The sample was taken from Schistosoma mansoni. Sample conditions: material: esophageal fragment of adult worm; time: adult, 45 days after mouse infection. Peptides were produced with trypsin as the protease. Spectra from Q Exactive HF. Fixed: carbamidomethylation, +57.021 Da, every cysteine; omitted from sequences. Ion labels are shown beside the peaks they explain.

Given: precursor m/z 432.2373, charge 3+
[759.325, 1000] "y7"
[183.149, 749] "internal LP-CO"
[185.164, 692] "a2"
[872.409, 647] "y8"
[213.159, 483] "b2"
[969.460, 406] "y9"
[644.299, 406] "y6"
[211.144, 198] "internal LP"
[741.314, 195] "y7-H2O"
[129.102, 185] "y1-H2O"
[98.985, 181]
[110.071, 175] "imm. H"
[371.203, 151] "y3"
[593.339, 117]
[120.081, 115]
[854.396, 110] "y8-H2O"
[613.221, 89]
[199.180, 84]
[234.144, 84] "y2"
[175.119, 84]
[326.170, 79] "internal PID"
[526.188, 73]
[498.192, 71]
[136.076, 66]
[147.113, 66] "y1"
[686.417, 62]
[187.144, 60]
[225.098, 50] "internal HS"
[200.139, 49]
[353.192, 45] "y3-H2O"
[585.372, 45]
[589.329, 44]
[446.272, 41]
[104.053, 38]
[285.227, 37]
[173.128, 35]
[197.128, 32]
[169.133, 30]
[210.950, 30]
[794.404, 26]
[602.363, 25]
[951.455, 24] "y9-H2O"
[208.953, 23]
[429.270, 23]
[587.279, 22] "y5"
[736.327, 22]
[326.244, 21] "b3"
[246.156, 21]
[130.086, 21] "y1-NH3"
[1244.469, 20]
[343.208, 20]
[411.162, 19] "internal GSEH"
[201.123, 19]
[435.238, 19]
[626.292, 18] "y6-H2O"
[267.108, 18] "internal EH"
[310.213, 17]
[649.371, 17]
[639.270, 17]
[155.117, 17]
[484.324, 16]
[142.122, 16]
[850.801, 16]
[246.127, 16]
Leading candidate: VLLPIDGSEHSK
Assignment confidence: secure
Mods: none
Calculated mass: 1293.6929 Da
Error: -2.2 ppm
Backbone bonds with an ion: 9 of 11
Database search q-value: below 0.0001
Neutral mass: 1293.690 Da
Stretches of unproven order: V1-L2, S8-E9